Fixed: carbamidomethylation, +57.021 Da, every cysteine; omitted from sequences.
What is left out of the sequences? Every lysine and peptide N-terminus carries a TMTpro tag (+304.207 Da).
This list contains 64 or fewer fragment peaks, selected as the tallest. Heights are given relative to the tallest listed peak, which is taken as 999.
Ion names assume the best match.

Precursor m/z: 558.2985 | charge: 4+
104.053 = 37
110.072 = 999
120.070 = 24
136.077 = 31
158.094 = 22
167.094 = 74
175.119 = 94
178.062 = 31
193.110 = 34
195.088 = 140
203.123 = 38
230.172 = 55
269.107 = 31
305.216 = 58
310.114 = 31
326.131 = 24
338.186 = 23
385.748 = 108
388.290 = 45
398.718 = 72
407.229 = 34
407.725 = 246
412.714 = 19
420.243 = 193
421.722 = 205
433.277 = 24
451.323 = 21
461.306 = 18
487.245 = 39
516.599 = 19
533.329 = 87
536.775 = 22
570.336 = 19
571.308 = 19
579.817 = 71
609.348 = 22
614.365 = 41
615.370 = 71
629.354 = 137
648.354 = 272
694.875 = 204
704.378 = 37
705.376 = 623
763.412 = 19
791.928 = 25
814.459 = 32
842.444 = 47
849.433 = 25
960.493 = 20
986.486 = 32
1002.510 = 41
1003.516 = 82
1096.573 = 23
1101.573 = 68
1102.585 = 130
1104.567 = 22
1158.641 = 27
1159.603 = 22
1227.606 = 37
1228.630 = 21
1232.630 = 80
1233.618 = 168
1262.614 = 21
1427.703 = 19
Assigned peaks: 175.119 (y1 +R); 338.186 (y2 +Y); 385.748 (y3^2+ +K); 1158.641 (y6 +CLD); 579.817 (y6^2+); 629.354 (y7^2+ +V); 694.875 (y8^2+ +M); 763.412 (y9^2+ +H); 791.928 (y10^2+ +G); 849.433 (y11^2+ +D); 420.243 (b1 +D); 533.329 (b2 +I); 648.354 (b3 +D); 705.376 (b4 +G); 842.444 (b5 +H); 421.722 (b5^2+); 487.245 (b6^2+ +M); 536.775 (b7^2+ +V); 158.094 (y1-NH3); 571.308 (y6-NH3^2+); 412.714 (b5-H2O^2+); 167.094 (int(GH-CO)); 195.088 (int(GH)); 269.107 (int(HM)); 310.114 (int(DGH)); 326.131 (int(GHM)); 104.053 (imm(M)); 110.072 (imm(H)); 136.077 (imm(Y)); 305.216 (intact tag)
Match: DIDGHMVCLDKYR
Confidence: 99%
Next best: none found
PTMs: only the fixed ones | Chemical formula: C84[13C]14H158N22[15N]4O28S2 | Precursor mass error: +5.3 ppm | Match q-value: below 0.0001 | Protein match: Phospholipid hydroperoxide glutathione peroxidase GPX4 (Gpx4, O70325) | Taxon: Mus musculus | Order taken from the database: C8-D10

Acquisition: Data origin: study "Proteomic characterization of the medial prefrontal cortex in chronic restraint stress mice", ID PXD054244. The analysed material came from Mus musculus. Recorded for this sample: material: medial prefrontal cortex. Protein cleavage by trypsin. Data acquired on Orbitrap Fusion Lumos.